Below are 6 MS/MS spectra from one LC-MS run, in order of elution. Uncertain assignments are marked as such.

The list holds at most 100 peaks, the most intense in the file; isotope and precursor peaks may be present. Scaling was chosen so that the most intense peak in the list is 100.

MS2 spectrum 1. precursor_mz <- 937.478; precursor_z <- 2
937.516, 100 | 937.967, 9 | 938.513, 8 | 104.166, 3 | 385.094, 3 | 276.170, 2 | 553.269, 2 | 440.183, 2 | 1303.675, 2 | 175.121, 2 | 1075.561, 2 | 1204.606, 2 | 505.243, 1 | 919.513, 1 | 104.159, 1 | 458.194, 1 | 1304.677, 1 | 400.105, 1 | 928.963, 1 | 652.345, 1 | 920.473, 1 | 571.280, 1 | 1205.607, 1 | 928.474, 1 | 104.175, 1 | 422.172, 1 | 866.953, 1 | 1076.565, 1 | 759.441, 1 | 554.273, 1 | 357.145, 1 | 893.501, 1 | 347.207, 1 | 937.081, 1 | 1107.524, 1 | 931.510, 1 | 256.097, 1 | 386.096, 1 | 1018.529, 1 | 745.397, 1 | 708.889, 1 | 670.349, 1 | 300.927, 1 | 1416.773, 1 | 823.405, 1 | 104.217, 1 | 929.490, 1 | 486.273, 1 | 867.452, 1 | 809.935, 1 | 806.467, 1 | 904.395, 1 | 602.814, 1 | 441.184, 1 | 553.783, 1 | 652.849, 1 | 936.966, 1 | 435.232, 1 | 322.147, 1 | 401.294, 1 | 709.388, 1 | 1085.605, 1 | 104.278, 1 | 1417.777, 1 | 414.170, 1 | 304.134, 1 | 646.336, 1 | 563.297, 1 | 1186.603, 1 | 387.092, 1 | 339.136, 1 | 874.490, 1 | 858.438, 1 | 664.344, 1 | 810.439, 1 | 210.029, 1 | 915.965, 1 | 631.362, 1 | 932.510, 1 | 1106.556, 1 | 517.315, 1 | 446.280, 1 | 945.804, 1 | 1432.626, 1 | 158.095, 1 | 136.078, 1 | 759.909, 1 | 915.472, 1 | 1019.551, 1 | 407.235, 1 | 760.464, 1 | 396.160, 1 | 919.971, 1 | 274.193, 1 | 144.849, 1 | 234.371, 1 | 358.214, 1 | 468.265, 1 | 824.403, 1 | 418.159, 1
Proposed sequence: [+26.0157]-DNTTIVEGSGDKNAVATR
Chance of being right: 0.90
Competing matches: none found
Explained intensity: 17%
Backbone bonds with an ion: 16 of 17
Measured neutral mass: 1872.941 Da
Ions assigned:
175.121 y1
276.170 y2
347.207 y3
446.280 y4
517.315 y5
631.362 y6
874.490 y8
931.510 y9
1018.529 y10
1075.561 y11
1204.606 y12
602.814 y12^2+
1303.675 y13
652.345 y13^2+
1416.773 y14
708.889 y14^2+
809.935 y16^2+
866.953 y17^2+
256.097 b2
357.145 b3
458.194 b4
571.280 b5
670.349 b6
158.095 y1-17
1186.603 y12-18
858.438 y17-17^2+
339.136 b3-18
440.183 b4-18
553.269 b5-18
928.474 p-18^2+
928.963 p-17^2+
441.184 b4-18 isotope
554.273 b5-18 isotope
652.849 y13^2+ isotope
709.388 y14^2+ isotope
810.439 y16^2+ isotope
867.452 y17^2+ isotope
932.510 y9 isotope
1076.565 y11 isotope
1205.607 y12 isotope
1304.677 y13 isotope
1417.777 y14 isotope

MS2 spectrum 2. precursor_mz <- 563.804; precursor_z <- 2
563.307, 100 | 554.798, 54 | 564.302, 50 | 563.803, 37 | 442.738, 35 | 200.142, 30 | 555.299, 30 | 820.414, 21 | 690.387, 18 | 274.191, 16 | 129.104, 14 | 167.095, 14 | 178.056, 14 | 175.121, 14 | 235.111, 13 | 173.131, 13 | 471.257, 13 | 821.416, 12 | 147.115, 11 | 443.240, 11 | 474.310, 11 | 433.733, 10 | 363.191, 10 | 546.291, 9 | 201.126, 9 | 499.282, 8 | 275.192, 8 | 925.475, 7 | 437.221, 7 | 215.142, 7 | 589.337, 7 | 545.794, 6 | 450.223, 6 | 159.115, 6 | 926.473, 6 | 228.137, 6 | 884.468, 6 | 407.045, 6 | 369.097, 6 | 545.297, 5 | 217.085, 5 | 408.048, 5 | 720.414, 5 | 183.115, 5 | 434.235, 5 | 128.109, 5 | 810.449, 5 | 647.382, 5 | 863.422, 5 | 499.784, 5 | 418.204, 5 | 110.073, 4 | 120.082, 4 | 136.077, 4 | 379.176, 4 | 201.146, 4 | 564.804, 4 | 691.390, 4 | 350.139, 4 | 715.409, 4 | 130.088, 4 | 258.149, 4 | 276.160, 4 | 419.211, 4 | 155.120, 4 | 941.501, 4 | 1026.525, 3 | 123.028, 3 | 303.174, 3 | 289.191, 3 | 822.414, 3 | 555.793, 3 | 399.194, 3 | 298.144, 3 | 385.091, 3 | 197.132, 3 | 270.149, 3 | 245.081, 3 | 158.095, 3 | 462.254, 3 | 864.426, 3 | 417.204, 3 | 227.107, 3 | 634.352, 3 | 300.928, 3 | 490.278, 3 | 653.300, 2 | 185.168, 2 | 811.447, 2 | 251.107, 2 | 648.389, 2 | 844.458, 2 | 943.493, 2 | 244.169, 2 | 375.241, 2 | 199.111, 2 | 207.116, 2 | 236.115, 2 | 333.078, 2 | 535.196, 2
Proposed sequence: ELH[+57.0215]TDVSLR
Chance of being right: 0.75
Competing matches: something unlisted (prob. 0.25)
Measured neutral mass: 1125.593 Da
Ions assigned:
175.121 y1
375.241 y3
474.310 y4
589.337 y5
690.387 y6
884.468 y7
442.738 y7^2+
499.282 y8^2+
437.221 b3
653.300 b5
158.095 y1-17
433.733 y7-18^2+
490.278 y8-18^2+
215.142 a2
554.798 p-18^2+
563.803 p^2+
110.073 imm. H
434.235 y7-18^2+ isotope
443.240 y7^2+ isotope
499.784 y8^2+ isotope
555.299 p-18^2+ isotope
564.302 p^2+ isotope
564.804 p^2+ 2nd isotope
691.390 y6 isotope

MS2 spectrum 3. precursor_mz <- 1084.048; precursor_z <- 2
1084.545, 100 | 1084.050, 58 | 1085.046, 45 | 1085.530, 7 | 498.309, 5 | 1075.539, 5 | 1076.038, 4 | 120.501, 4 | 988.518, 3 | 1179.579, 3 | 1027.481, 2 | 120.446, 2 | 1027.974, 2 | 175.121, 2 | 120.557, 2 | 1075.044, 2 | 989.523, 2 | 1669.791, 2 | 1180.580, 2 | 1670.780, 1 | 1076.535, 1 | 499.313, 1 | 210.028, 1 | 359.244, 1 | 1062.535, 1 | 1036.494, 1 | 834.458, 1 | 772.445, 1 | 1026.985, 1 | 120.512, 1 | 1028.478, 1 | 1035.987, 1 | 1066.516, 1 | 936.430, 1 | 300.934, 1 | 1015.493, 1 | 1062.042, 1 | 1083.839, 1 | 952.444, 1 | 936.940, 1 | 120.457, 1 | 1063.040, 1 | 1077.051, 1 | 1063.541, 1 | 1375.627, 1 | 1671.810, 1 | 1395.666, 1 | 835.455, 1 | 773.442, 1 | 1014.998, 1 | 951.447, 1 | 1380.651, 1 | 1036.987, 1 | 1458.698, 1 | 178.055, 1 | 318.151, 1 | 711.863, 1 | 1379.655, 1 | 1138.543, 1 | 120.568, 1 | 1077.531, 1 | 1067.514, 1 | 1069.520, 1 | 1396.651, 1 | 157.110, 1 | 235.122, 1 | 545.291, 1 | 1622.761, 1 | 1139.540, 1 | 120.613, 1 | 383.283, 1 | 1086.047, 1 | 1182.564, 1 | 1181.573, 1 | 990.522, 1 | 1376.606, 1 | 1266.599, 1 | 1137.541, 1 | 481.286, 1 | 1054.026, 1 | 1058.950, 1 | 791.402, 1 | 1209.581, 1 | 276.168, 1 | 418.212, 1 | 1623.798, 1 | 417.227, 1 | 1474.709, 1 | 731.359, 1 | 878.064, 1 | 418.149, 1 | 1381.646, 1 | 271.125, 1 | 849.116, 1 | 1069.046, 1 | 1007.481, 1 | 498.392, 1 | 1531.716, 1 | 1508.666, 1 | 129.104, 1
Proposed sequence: RLIDTSTNYDSEGAVGEAIR
Chance of being right: 0.99
Competing matches: none found
Explained intensity: 84%
Backbone bonds with an ion: 9 of 19
Measured neutral mass: 2166.081 Da
Peptide ends: one end was not made by the enzyme
Ions assigned:
175.121 y1
359.244 y3
772.445 y8
988.518 y10
1380.651 y13
1669.791 y16
383.283 b3
498.309 b4
1179.579 b10
1266.599 b11
1395.666 b12
1622.761 b15
157.110 y1-18
481.286 b4-17
1075.044 p-18^2+
1075.539 p-17^2+
1084.050 p^2+
499.313 b4 isotope
773.442 y8 isotope
989.523 y10 isotope
990.522 y10 2nd isotope
1076.038 p-17^2+ isotope
1076.535 p-17^2+ 2nd isotope
1084.545 p^2+ isotope
1085.046 p^2+ 2nd isotope
1180.580 b10 isotope
1181.573 b10 2nd isotope
1381.646 y13 isotope
1670.780 y16 isotope

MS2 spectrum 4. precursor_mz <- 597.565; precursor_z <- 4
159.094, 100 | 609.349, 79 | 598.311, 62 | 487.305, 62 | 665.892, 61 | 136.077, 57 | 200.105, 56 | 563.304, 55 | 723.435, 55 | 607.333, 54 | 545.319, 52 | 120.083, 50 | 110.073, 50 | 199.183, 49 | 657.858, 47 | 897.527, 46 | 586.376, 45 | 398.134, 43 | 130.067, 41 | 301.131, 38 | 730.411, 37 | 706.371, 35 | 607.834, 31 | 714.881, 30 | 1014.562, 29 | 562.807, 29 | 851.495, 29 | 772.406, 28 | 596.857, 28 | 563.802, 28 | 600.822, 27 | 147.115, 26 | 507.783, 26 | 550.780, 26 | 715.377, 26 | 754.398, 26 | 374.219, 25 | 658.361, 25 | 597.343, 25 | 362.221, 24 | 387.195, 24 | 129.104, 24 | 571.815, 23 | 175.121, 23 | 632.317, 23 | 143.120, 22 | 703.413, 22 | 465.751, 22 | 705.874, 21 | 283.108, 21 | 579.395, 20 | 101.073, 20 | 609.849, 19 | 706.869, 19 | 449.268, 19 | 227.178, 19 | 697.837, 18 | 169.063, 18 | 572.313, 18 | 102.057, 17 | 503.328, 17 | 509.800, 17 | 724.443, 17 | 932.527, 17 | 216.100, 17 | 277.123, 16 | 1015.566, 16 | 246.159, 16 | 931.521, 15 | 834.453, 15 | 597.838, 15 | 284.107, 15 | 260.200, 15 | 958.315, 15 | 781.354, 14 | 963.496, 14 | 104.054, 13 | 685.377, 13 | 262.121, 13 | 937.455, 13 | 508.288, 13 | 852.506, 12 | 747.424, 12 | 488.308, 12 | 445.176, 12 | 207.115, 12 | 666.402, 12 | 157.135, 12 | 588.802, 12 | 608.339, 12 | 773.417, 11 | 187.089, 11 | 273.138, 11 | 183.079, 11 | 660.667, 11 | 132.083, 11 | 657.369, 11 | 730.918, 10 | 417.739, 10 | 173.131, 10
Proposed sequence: LLYHGTSWNTAQYQHVLQAR via the M+1 peak
Chance of being right: 0.99
Competing matches: none found
Explained intensity: 51%
Backbone bonds with an ion: 15 of 19
From protein: Glycoside hydrolase family 73 protein (KII88_06965, A0AB35G0F4)
Measured neutral mass: 2386.231 Da (M+1 peak)
Ions assigned:
175.121 y1
246.159 y2
374.219 y3
487.305 y4
586.376 y5
723.435 y6
362.221 y6^2+
851.495 y7
1014.562 y8
507.783 y8^2+
571.815 y9^2+
607.333 y10^2+
657.858 y11^2+
714.881 y12^2+
227.178 b2
685.377 b6
772.406 b7
417.739 y7-17^2+
563.304 y9-17^2+
705.874 y12-18^2+
706.371 y12-17^2+
754.398 b7-18
199.183 a2
200.105 AQ internal
216.100 NT internal
273.138 YH-28 internal
301.131 YH internal
101.073 imm. Q
110.073 imm. H
136.077 imm. Y
159.094 imm. W
488.308 y4 isotope
508.288 y8^2+ isotope
563.802 y9-17^2+ isotope
572.313 y9^2+ isotope
607.834 y10^2+ isotope
608.339 y10^2+ 2nd isotope
658.361 y11^2+ isotope
706.869 y12-17^2+ isotope
715.377 y12^2+ isotope
724.443 y6 isotope
852.506 y7 isotope
1015.566 y8 isotope

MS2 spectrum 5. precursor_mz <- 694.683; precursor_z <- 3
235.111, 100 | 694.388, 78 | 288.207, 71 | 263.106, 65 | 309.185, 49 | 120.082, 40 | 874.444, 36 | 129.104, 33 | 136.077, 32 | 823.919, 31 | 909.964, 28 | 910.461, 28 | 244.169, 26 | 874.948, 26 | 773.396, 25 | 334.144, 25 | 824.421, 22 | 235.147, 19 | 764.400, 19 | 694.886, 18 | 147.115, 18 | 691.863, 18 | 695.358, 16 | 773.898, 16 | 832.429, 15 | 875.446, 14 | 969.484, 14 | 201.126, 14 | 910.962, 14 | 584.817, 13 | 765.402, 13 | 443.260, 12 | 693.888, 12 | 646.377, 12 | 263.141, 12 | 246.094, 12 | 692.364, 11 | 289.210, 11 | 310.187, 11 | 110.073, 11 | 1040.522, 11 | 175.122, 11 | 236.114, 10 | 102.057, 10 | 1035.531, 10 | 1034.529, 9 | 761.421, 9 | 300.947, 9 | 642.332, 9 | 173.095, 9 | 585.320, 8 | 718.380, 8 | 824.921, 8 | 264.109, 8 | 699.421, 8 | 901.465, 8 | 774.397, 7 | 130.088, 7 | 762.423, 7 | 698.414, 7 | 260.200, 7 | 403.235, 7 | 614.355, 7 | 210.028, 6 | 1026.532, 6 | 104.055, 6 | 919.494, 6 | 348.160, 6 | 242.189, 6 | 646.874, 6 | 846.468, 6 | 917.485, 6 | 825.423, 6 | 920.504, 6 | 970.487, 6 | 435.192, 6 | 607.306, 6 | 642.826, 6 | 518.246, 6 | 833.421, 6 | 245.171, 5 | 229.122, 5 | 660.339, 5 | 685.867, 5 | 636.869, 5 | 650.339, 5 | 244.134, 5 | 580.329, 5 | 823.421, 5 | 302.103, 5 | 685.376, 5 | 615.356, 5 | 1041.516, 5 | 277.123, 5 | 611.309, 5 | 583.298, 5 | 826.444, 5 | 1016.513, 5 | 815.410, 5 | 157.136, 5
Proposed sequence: DFATTYVDKAHNSLDDLR via the M+1 peak
Chance of being right: 0.99
Competing matches: none found
Explained intensity: 59%
Backbone bonds with an ion: 14 of 17
Measured neutral mass: 2081.027 Da (M+1 peak)
Ions assigned:
175.122 y1
288.207 y2
403.235 y3
718.380 y6
832.429 y7
969.484 y8
1040.522 y9
584.817 y10^2+
642.332 y11^2+
691.863 y12^2+
773.396 y13^2+
823.919 y14^2+
874.444 y15^2+
583.298 y15^3+
909.964 y16^2+
263.106 b2
334.144 b3
435.192 b4
815.410 y14-17^2+
235.111 a2
173.095 AT internal
201.126 SL internal
229.122 LD internal
235.147 YV-28 internal
244.134 DK internal
263.141 YV internal
110.073 imm. H
120.082 imm. F
136.077 imm. Y
236.114 a2 isotope
264.109 b2 isotope
289.210 y2 isotope
585.320 y10^2+ isotope
692.364 y12^2+ isotope
773.898 y13^2+ isotope
774.397 y13^2+ 2nd isotope
824.421 y14^2+ isotope
824.921 y14^2+ 2nd isotope
825.423 y14^2+ 3rd isotope
874.948 y15^2+ isotope
875.446 y15^2+ 2nd isotope
910.461 y16^2+ isotope
910.962 y16^2+ 2nd isotope
970.487 y8 isotope

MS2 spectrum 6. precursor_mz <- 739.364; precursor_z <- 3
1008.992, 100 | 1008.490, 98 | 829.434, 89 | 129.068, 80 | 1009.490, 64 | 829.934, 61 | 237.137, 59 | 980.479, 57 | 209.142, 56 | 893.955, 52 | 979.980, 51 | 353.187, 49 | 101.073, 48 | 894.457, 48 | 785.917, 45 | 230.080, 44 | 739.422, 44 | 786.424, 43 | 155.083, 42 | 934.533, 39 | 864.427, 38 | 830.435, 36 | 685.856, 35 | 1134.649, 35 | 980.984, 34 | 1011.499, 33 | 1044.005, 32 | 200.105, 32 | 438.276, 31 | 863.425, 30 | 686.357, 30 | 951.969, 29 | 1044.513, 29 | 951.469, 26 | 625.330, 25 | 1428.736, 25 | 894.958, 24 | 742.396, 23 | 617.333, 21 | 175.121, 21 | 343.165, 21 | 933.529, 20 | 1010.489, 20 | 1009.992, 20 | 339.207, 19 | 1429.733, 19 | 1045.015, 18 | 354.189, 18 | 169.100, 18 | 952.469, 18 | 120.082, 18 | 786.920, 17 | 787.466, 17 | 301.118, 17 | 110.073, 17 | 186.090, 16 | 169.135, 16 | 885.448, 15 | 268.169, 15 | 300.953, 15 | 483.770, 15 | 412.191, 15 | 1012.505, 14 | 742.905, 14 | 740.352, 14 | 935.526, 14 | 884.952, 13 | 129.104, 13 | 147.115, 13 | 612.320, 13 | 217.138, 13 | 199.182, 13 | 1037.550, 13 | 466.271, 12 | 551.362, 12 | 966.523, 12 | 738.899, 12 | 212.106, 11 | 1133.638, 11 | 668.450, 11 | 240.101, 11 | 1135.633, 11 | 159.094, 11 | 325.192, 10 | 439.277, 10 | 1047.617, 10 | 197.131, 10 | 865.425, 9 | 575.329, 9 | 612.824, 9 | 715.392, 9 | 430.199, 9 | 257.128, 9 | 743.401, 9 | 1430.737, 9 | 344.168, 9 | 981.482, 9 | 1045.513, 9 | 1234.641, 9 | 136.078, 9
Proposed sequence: GAAGGDESSLFAADLLDMYRR via the M+1 peak
Chance of being right: 0.99
Competing matches: none found
Explained intensity: 58%
Backbone bonds with an ion: 13 of 20
Measured neutral mass: 2215.070 Da (M+1 peak)
Ions assigned:
175.121 y1
625.330 y4
966.523 y7
483.770 y7^2+
612.320 y10^2+
685.856 y11^2+
742.396 y12^2+
785.917 y13^2+
829.434 y14^2+
893.955 y15^2+
951.469 y16^2+
979.980 y17^2+
1008.490 y18^2+
1044.005 y19^2+
129.068 b2
200.105 b3
257.128 b4
884.952 y15-18^2+
101.073 a2
186.090 AGG internal
230.080 GGD internal
301.118 AGGD internal
120.082 imm. F
136.078 imm. Y
612.824 y10^2+ isotope
686.357 y11^2+ isotope
786.424 y13^2+ isotope
786.920 y13^2+ 2nd isotope
829.934 y14^2+ isotope
830.435 y14^2+ 2nd isotope
885.448 y15-18^2+ isotope
894.457 y15^2+ isotope
894.958 y15^2+ 2nd isotope
951.969 y16^2+ isotope
952.469 y16^2+ 2nd isotope
980.479 y17^2+ isotope
980.984 y17^2+ 2nd isotope
981.482 y17^2+ 3rd isotope
1008.992 y18^2+ isotope
1009.490 y18^2+ 2nd isotope
1009.992 y18^2+ 3rd isotope
1044.513 y19^2+ isotope
1045.015 y19^2+ 2nd isotope
1045.513 y19^2+ 3rd isotope

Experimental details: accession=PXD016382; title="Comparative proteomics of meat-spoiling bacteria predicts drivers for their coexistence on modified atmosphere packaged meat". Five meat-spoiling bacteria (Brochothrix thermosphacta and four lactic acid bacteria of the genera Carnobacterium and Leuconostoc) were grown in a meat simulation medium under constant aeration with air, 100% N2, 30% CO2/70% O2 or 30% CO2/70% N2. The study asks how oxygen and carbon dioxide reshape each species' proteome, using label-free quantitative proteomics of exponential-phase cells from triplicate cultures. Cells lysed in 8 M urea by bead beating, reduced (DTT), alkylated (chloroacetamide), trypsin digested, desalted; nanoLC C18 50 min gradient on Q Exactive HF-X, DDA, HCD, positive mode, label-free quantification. Experimental condition: material: bacterial cells; medium: meat simulation medium; time: exponential growth phase. The protein sample was treated with trypsin for digestion. How were the spectra acquired? On Q Exactive HF-X, using HCD.